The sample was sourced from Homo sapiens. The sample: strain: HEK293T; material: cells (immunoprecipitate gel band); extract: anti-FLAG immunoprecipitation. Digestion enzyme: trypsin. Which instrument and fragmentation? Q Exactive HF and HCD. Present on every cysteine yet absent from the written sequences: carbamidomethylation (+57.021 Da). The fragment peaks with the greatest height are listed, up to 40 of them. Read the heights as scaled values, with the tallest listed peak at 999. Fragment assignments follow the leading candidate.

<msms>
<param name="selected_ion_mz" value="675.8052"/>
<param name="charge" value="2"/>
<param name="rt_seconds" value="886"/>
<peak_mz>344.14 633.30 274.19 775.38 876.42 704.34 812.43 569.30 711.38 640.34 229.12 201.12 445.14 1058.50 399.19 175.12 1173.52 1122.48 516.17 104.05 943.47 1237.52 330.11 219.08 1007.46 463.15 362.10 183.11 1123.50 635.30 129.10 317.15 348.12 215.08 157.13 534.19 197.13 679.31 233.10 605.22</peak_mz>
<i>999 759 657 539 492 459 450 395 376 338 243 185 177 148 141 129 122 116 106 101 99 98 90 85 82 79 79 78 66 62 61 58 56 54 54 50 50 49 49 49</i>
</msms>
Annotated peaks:
175.12 y1 +R
274.19 y2 +V
633.30 y5 +PM[Oxidation]D
704.34 y6 +A
775.38 y7 +A
876.42 y8 +T
1007.46 y9 +M
1237.52 y11 +DD
229.12 b2 +ID
344.14 b3 +D
569.30 y5-CH4SO
640.34 y6-CH4SO
711.38 y7-CH4SO
812.43 y8-CH4SO
943.47 y9-CH4SO
1058.50 y10-CH4SO
1173.52 y11-CH4SO
201.12 a2
215.08 internal-MT-H2O
233.10 internal-MT
330.11 internal-DMT-H2O
348.12 internal-DMT
362.10 internal-DDM
463.15 internal-DDMT
104.05 M immonium
Best hit: IDDMTAAPM[Oxidation]DVR (near certain)
Chemical formula: C54H91N15O21S2
Calculated mass: 1349.5955 Da
Backbone bonds with an ion: 9 of 11
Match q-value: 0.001
Species: Homo sapiens
Observed mass: 1349.596 Da
Residues whose order the peaks leave open: P8-D10